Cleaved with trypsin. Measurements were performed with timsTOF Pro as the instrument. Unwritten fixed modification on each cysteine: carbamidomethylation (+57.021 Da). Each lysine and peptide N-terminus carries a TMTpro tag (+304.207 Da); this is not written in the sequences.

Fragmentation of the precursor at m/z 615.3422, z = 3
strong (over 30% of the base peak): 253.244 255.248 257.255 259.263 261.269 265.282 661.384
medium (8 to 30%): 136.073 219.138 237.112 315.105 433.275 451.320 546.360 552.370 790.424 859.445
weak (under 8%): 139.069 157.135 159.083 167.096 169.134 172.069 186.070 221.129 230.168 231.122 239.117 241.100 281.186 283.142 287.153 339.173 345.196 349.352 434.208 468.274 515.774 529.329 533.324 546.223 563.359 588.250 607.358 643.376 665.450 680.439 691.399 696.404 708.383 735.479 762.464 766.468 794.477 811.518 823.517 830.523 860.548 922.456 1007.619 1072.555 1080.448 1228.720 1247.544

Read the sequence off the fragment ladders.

The 3+ precursor ion, m/z 615.3422, has neutral mass 1843.005 Da.

y ladder from the C-terminus, baseline water + proton = 19.018:
y1 451.320: +432.302 = K(+304.21)
y2 552.370: +101.050 = T
y3 665.450: +113.080 = L/I
y5 823.517: +158.067 = a mass that would fit A + S, or G + T
How far from the last y ion to MH+? 1020.50 = a gap, not read here

Starting from a proton (1.007), the b series reads from the N-terminus:
b1 433.275: +432.268 = Q with the terminal +304.21
b2 546.360: +113.085 = L/I
b3 661.384: +115.024 = D
b4 790.424: +129.040 = E

Given the precursor mass, the b ion at 790.424 and the y ion at 823.517 break bonds that are 231.08 apart: a mass that would fit A + C(+57.02)

Partial sequence: QLDE<gap 231.08><gap 158.067>LTK. Mass does not tell L from I, so L stands for either.

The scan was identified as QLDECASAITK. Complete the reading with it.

The gap of 231.08 is C(+57.02)A, calculated 231.068.
The gap of 158.067 is SA, calculated 158.069.
Calculated mass 1843.001 Da; observed 1843.005 Da.

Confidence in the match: 99%
Interpreted peaks: 451.320 is y1 +K, 552.370 is y2 +T, 665.450 is y3 +I, 823.517 is y5 +SA, 433.275 is b1 +Q, 546.360 is b2 +L, 661.384 is b3 +D, 790.424 is b4 +E, 529.329 is b2-NH3, 643.376 is b3-H2O